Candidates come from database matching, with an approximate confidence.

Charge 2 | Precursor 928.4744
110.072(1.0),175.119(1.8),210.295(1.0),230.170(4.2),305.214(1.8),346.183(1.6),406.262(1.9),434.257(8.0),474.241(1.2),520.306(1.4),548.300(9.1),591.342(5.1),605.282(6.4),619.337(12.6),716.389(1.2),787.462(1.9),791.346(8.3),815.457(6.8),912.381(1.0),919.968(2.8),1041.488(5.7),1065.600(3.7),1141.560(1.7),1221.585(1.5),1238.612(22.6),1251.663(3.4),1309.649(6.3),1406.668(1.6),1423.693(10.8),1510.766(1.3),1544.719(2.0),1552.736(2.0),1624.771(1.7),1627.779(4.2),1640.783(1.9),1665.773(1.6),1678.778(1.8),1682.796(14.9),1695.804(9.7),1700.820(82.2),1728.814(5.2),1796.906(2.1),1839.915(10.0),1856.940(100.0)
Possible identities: {"[TMTpro]-ENAPVIHGEMQGGGR": "99%"}
Modified residues: a TMTpro tag on the N-terminus
Molecular formula: C71[13C]7H127N23[15N]2O25S
Calculated mass: 1854.9331 Da
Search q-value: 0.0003
From protein: Complement C3 (C3, A0A9F2KVZ1)
Neutral mass: 1854.934 Da
Stretches of unproven order: I6-H7, G8-E9
Ion assignments:
110.072: Imm-H
175.119: y1
305.214: whole tag
346.183: y4
406.262: a1
434.257: b1
474.241: y5
520.306: a2
548.300: b2
591.342: a3
605.282: y6
619.337: b3
716.389: b4
787.462: a5
791.346: y8
815.457: b5
919.968: parent-NH3^2+
1041.488: y10
1065.600: b7
1251.663: b9
1510.766: b11

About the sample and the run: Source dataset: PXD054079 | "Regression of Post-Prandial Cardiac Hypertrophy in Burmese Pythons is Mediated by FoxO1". In terms of species, the sample is from Python bivittatus. The sample: material: heart ventricle tissue; mixed: pooled feeding timepoints (TMT multiplex). Proteins were proteolysed with trypsin. The instrument was Q Exactive HF-X. Multiply charged fragments may be listed at their singly charged m/z, since the data were charge-deconvoluted.